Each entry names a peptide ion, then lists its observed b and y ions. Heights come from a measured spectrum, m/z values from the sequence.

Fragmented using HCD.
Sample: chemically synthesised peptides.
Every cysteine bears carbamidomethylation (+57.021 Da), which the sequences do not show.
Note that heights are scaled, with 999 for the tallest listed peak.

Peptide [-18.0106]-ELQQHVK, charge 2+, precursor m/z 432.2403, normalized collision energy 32
147.113:999 y1
225.123:569 b2
246.181:829 y2
320.182:190 y5(2+)
353.182:799 b3
376.724:80 y6(2+)
383.240:889 y3
481.241:100 b4
511.299:599 y4
618.299:559 b5
639.357:390 y5
717.368:140 b6

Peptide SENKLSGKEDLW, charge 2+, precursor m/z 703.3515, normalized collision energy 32
205.097:895 y1
217.082:947 b2
318.181:333 y2
331.125:281 b3
422.730:52 b8(2+)
459.220:323 b4
487.251:156 b9(2+)
538.293:125 y9(2+)
544.765:947 b10(2+)
562.251:31 y4
572.304:895 b5
595.314:270 y10(2+)
601.307:343 b11(2+)
659.336:302 b6
690.346:125 y5
716.357:114 b7
747.367:364 y6
834.399:999 y7
844.452:146 b8
947.483:656 y8
973.495:104 b9
1075.578:219 y9
1088.522:333 b10
1189.621:114 y10
1201.606:177 b11

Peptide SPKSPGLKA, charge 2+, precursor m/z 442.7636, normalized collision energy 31
185.092:350 b2
218.150:729 y2
313.187:240 b3
350.721:200 y7(2+)
388.255:70 y4
398.240:180 b8(2+)
399.248:370 y8(2+)
400.219:280 b4
485.308:440 y5
554.293:310 b6
572.340:599 y6
667.377:999 b7
700.435:410 y7

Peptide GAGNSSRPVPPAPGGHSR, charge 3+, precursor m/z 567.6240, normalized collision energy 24
129.066:40 b2
300.130:20 b4
305.656:729 y6(2+)
364.178:20 b8(2+)
389.701:30 y8(2+)
413.712:110 b9(2+)
438.228:999 y9(2+)
462.238:380 b10(2+)
510.765:120 b11(2+)
513.253:60 y5
546.283:340 b12(2+)
594.810:30 b13(2+)
610.306:519 y6
630.295:50 b7
657.855:40 y13(2+)
681.343:70 y7
701.371:120 y14(2+)
758.392:70 y15(2+)
778.395:270 y8
786.903:160 y16(2+)
826.417:480 b9
875.448:140 y9
1091.559:220 b12

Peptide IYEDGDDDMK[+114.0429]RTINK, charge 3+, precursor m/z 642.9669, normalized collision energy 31
147.113:60 y1
261.156:150 y2
277.155:190 b2
374.240:10 y3
406.197:10 b3
475.287:20 y4
502.787:30 y7(2+)
560.301:70 y8(2+)
617.814:80 y9(2+)
631.389:50 y5
675.328:20 y10(2+)
703.838:360 y11(2+)
761.352:390 y12(2+)
777.330:20 b12(2+)
825.873:999 y13(2+)
873.526:30 y6
907.405:759 y14(2+)
1004.567:40 y7
1119.594:40 y8
1234.621:30 y9
1553.654:10 b12

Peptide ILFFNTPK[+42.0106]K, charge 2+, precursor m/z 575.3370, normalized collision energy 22
147.113:50 y1
227.175:609 b2
374.244:150 b3
414.271:110 y3
462.253:400 y7(2+)
515.319:80 y4
518.795:90 y8(2+)
521.312:30 b4
629.362:190 y5
635.355:20 b5
736.403:30 b6
776.430:300 y6
923.499:999 y7
1003.561:30 b8
1036.583:90 y8

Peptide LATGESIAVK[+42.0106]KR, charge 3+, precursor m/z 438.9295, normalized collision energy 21
185.128:140 b2
286.176:10 b3
422.274:30 y7(2+)
473.319:10 y3
486.795:30 y8(2+)
515.306:150 y9(2+)
565.830:999 y10(2+)
570.835:10 b11(2+)
572.388:20 y4
601.349:360 y11(2+)
643.425:40 y5
843.541:10 y7